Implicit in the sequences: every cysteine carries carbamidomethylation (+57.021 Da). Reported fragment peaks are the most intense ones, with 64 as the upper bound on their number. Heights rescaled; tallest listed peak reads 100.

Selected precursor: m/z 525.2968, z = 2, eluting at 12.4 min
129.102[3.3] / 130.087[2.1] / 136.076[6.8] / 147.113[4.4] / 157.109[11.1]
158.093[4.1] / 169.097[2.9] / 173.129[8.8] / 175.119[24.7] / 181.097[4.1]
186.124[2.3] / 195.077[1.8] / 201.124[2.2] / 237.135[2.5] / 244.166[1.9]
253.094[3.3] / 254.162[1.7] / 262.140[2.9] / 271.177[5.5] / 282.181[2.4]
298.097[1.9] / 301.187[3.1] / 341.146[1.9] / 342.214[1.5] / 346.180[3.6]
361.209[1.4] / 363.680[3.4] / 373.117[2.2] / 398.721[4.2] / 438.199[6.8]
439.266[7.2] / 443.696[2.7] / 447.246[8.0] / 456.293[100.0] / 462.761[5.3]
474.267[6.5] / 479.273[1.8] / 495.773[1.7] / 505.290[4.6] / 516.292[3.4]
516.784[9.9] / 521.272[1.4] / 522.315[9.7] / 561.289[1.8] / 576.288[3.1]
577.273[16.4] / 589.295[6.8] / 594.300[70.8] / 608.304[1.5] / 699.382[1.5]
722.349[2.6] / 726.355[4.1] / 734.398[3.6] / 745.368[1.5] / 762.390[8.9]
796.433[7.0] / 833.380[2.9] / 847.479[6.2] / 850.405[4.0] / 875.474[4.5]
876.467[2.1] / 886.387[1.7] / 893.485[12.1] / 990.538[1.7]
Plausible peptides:
  RPPQDPALR [0.99]
Precursor error: +1.2 ppm | Share of listed intensity explained: 75% | Observed mass: 1048.579 Da
Fragment assignments:
129.102[3.3] [unassigned] / 130.087[2.1] [unassigned] / 136.076[6.8] [unassigned] / 147.113[4.4] [unassigned] / 157.109[11.1] [y1-H2O]
158.093[4.1] [y1-NH3] / 169.097[2.9] [int(PA)] / 173.129[8.8] [unassigned] / 175.119[24.7] [y1] / 181.097[4.1] [unassigned]
186.124[2.3] [unassigned] / 195.077[1.8] [unassigned] / 201.124[2.2] [unassigned] / 237.135[2.5] [b2-NH3] / 244.166[1.9] [unassigned]
253.094[3.3] [unassigned] / 254.162[1.7] [b2] / 262.140[2.9] [unassigned] / 271.177[5.5] [y2-NH3] / 282.181[2.4] [int(PAL)]
298.097[1.9] [unassigned] / 301.187[3.1] [unassigned] / 341.146[1.9] [int(PQD)] / 342.214[1.5] [y3-NH3] / 346.180[3.6] [b6++]
361.209[1.4] [unassigned] / 363.680[3.4] [unassigned] / 373.117[2.2] [unassigned] / 398.721[4.2] [y7++] / 438.199[6.8] [int(PPQD)]
439.266[7.2] [y4-NH3] / 443.696[2.7] [unassigned] / 447.246[8.0] [y8++] / 456.293[100.0] [y4] / 462.761[5.3] [unassigned]
474.267[6.5] [unassigned] / 479.273[1.8] [b4] / 495.773[1.7] [unassigned] / 505.290[4.6] [unassigned] / 516.292[3.4] [precursor-H2O++]
516.784[9.9] [precursor-NH3++] / 521.272[1.4] [unassigned] / 522.315[9.7] [unassigned] / 561.289[1.8] [unassigned] / 576.288[3.1] [b5-H2O]
577.273[16.4] [b5-NH3] / 589.295[6.8] [unassigned] / 594.300[70.8] [b5] / 608.304[1.5] [unassigned] / 699.382[1.5] [y6]
722.349[2.6] [unassigned] / 726.355[4.1] [unassigned] / 734.398[3.6] [a7] / 745.368[1.5] [b7-NH3] / 762.390[8.9] [b7]
796.433[7.0] [y7] / 833.380[2.9] [unassigned] / 847.479[6.2] [a8] / 850.405[4.0] [unassigned] / 875.474[4.5] [b8]
876.467[2.1] [y8-NH3] / 886.387[1.7] [unassigned] / 893.485[12.1] [y8] / 990.538[1.7] [unassigned]

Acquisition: Species of origin: Homo sapiens. Conditions of this sample: clinical group: histologically normal; time: adult; material: monocytes; extract: basic reversed-phase peptide fractionation; method: basic reversed-phase fractionation, LTQ Orbitrap Elite; fraction: 11. Enzyme: trypsin. The method of fragmentation was HCD.